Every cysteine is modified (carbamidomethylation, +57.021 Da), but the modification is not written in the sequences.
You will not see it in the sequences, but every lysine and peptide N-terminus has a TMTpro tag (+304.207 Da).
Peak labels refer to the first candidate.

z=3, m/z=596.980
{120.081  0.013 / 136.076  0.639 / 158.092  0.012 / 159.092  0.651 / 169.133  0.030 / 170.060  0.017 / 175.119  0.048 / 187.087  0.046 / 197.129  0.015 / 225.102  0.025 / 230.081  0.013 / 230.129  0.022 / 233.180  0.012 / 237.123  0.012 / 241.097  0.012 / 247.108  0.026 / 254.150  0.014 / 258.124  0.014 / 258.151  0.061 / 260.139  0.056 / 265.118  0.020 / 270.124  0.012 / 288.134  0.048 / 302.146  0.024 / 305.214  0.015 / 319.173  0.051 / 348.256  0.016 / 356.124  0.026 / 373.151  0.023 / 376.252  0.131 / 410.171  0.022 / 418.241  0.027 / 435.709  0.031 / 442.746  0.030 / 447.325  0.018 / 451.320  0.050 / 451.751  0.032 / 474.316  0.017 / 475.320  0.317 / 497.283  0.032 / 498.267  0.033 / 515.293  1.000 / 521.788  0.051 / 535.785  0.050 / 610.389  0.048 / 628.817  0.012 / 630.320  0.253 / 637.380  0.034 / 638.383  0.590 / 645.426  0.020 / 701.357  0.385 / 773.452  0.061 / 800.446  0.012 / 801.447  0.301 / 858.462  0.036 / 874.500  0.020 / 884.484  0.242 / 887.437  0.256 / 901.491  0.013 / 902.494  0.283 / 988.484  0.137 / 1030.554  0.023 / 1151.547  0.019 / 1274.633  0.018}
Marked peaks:
- y1, 175.119
- y3, 319.173
- y4, 418.241
- y5, 515.293
- y5++, 258.151
- y6, 630.320
- y7, 701.357
- y8, 887.437
- y9, 988.484
- y10, 1151.547
- b1, 376.252
- b2, 475.320
- b3, 638.383
- b4, 801.447
- b5, 902.494
- b8, 1274.633
- y1-NH3, 158.092
- y3-NH3, 302.146
- y5-H2O, 497.283
- y5-NH3, 498.267
- y8-NH3++, 435.709
- b5-H2O, 884.484
- a1, 348.256
- a2, 447.325
- a3, 610.389
- a4, 773.452
- a5, 874.500
- PV-CO internal, 169.133
- PV internal, 197.129
- WA-CO internal, 230.129
- YT-CO internal, 237.123
- YT-H2O internal, 247.108
- PVG internal, 254.150
- WA internal, 258.124
- TW-CO internal, 260.139
- YT internal, 265.118
- TW-H2O internal, 270.124
- TW internal, 288.134
- WAD internal, 373.151
- imm(Y), 136.076
- imm(W), 159.092
- intact tag, 305.214
Matches: {"AVYYTWADPVGSR": "high"}
Calculated monoisotopic mass: 1787.9167 Da
Matched intensity: 91%
Cleavages seen: 11 of 12
Taxon: Mus musculus
Neutral mass: 1787.918 Da
Order taken from the database: G11-S12

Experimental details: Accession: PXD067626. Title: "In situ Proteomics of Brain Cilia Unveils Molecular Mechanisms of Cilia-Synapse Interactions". Sample organism: Mus musculus. Sample details: extract: streptavidin-enriched biotinylated proteins; fraction: fraction 8. Proteins were subjected to digestion with trypsin. The fragmentation method was HCD.